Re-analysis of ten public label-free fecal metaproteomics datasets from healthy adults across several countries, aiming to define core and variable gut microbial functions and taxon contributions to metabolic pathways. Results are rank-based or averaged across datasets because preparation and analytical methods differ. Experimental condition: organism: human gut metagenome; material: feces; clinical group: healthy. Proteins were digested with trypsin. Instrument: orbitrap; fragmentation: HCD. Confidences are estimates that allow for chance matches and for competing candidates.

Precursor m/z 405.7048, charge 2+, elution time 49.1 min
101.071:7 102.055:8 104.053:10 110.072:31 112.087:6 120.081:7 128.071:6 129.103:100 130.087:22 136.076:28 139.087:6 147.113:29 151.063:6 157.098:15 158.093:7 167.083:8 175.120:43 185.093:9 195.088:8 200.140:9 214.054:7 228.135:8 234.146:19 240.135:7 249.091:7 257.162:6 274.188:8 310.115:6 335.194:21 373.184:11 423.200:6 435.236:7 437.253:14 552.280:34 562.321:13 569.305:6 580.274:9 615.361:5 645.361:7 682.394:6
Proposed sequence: TM[+15.9949]NITSK
ID confidence: almost certain
PTMs: oxidation on M2
Calculated mass: 809.3953 Da
Error: -0.3 ppm
Matched intensity: 41%
Marked peaks:
101.071 7 ?
102.055 8 ?
104.053 10 imm. M
110.072 31 ?
112.087 6 ?
120.081 7 ?
128.071 6 ?
129.103 100 y1-H2O
130.087 22 y1-NH3
136.076 28 ?
139.087 6 ?
147.113 29 y1
151.063 6 ?
157.098 15 ?
158.093 7 ?
167.083 8 ?
175.120 43 ?
185.093 9 b2-CH4SO
195.088 8 ?
200.140 9 ?
214.054 7 ?
228.135 8 ?
234.146 19 y2
240.135 7 ?
249.091 7 b2
257.162 6 ?
274.188 8 ?
310.115 6 ?
335.194 21 y3
373.184 11 ?
423.200 6 ?
435.236 7 ?
437.253 14 ?
552.280 34 ?
562.321 13 y5
569.305 6 ?
580.274 9 ?
615.361 5 ?
645.361 7 y6-CH4SO
682.394 6 ?